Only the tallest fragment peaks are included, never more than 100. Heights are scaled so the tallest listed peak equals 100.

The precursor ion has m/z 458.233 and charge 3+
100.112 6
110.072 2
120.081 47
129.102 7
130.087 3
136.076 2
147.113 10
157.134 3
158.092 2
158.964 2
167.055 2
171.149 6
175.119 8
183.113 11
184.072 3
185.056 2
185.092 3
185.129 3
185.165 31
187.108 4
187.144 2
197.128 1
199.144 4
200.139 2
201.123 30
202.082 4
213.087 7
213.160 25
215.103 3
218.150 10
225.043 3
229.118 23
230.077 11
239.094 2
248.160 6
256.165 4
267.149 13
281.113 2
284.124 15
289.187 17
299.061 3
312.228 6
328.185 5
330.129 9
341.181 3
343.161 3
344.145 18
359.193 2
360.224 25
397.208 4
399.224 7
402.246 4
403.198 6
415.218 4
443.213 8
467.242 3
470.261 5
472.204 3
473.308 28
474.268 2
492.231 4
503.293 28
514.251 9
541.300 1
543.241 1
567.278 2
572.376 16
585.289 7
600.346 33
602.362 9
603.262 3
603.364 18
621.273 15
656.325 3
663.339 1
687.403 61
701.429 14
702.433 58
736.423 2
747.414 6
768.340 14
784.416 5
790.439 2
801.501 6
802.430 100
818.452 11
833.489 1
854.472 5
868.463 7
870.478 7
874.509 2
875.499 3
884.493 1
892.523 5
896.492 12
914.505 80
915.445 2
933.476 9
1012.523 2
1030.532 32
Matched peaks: 120.081 -> Imm-F; 158.092 -> y1-NH3; 175.119 -> y1; 202.082 -> a2; 230.077 -> b2; 343.161 -> b3; 467.242 -> y8 2+; 503.293 -> y4; 600.346 -> y5; 747.414 -> y6; 818.452 -> y7; 933.476 -> y8; 1012.523 -> y9-H2O; 1030.532 -> y9
Candidates, best first:
- NDLPDAFPEKAR (99%)
Mods: none | Calculated monoisotopic mass: 1371.6783 Da | Matched intensity: 18% | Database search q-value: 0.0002 | Protein: NADH-quinone oxidoreductase subunit D (nuoD, A0A2K5AP99) | Residues: 188-199 | Taxon: Candidatus Nitrosocaldus | Observed mass: 1371.677 Da | Residues the ladder does not order: N1-D2, E9-A11

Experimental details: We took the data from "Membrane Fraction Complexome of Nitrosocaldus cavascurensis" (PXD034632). The origin of the sample is Candidatus Nitrosocaldus cavascurensis. Conditions of this sample: material: cell membrane fraction; medium: freshwater medium with 1 mM ammonium chloride and 1 mM pyruvate; setting: bioreactor batch culture at 68 °C, pH 7.0; extract: n-dodecyl-beta-D-maltoside solubilized membrane proteins, blue-native PAGE gel bands. The digesting enzyme was trypsin. MS used: Q Exactive HF. The peak lists were processed by MaxQuant, which moves fragments of known charge to their 1+ m/z.